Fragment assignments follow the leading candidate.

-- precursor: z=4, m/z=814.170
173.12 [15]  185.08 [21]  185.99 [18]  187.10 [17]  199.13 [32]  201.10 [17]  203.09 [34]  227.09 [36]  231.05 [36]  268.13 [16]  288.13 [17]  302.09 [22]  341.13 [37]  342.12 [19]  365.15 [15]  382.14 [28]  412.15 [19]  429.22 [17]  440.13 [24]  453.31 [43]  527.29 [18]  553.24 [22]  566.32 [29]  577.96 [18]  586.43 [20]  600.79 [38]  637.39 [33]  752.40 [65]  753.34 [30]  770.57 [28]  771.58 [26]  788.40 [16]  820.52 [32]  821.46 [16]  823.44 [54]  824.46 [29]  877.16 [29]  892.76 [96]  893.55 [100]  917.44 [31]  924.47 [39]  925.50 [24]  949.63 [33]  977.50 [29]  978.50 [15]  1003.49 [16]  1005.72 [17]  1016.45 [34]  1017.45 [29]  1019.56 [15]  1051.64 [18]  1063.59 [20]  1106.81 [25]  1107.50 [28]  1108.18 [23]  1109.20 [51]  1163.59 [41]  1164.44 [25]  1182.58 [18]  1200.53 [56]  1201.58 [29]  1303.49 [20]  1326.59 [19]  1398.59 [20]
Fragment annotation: -
Proposed sequence: no peptide assigned
Neutral mass: 3252.651 Da

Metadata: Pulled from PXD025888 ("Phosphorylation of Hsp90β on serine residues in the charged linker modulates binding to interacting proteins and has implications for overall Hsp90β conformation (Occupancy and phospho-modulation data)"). Sample origin: Homo sapiens. The experiment used Orbitrap Fusion as its mass spectrometer. Fragments were measured at unit resolution, so match them within 0.5 m/z.